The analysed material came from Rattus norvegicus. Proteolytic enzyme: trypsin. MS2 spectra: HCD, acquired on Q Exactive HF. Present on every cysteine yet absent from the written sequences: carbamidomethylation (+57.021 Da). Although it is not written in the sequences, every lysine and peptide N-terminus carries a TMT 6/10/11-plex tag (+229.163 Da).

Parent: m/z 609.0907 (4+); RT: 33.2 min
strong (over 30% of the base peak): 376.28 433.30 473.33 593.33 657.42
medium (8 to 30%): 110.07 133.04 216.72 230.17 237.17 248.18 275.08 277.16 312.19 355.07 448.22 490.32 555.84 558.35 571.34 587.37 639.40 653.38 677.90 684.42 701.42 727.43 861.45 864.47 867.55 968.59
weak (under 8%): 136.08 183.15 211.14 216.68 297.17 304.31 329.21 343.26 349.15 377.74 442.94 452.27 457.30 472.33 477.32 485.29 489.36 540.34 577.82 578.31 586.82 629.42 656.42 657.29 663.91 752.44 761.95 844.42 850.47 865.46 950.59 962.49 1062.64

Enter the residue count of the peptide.
15 residues in total.

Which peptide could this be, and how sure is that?
IHSGEKPFVCNICGK
P(correct): 99%

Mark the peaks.
110.07 -> imm. H | 133.04 -> imm. C(cam) | 230.17 -> intact tag | 297.17 -> y3++ | 343.26 -> b1 | 376.28 -> y1 | 433.30 -> y2 | 452.27 -> b8+++ | 485.29 -> b9+++ | 555.84 -> b6++ | 593.33 -> y3 | 677.90 -> b8++ | 727.43 -> b9++ | 864.47 -> b11++

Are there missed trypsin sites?
None.

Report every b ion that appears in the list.
b1, b6, b8, b9 and b11.

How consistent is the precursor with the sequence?
Expected m/z 609.0892; deviation +2.5 ppm.

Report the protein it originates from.
Zinc finger protein 266 (Zfp266, F1MAL0), residues 532 to 546.